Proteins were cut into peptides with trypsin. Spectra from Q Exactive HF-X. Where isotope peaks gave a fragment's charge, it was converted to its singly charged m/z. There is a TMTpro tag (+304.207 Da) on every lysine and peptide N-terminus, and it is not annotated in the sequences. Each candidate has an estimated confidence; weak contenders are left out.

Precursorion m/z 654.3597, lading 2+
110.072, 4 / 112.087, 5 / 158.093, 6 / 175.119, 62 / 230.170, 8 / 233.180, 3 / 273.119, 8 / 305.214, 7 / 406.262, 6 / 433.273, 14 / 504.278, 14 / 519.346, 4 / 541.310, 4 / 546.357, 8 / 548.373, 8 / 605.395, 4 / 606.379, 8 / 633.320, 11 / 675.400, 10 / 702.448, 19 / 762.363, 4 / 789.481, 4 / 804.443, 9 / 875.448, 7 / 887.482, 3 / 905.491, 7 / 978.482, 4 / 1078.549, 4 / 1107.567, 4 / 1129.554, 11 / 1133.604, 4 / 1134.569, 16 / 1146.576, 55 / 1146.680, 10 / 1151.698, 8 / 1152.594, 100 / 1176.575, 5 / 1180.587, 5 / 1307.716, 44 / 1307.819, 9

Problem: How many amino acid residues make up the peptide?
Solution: 8 residues.

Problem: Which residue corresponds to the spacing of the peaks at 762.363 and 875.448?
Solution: gap=113.085; residue=leucine or isoleucine (L/I); residue mass=113.084

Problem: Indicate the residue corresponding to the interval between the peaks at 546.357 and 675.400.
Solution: A residue mass of 129.043, that of glutamate (E), matches the observed gap of 129.043.

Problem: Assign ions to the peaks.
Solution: 175.12: y1 +R | 504.28: y4 +TID | 633.32: y5 +E | 762.36: y6 +E | 875.45: y7 +I | 433.27: b1 +Q | 546.36: b2 +I | 675.40: b3 +E | 804.44: b4 +E | 905.49: b5 +T | 1133.60: b7 +ID | 158.09: y1-NH3 | 273.12: y2-NH3 | 887.48: b5-H2O | 1307.72: p | 112.09: immonium R-NH3 | 305.21: intact tag

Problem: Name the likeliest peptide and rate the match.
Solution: QIEETIDR (0.99)

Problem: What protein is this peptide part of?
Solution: Annexin A5 (ANXA5, P08758), residues 220 to 227.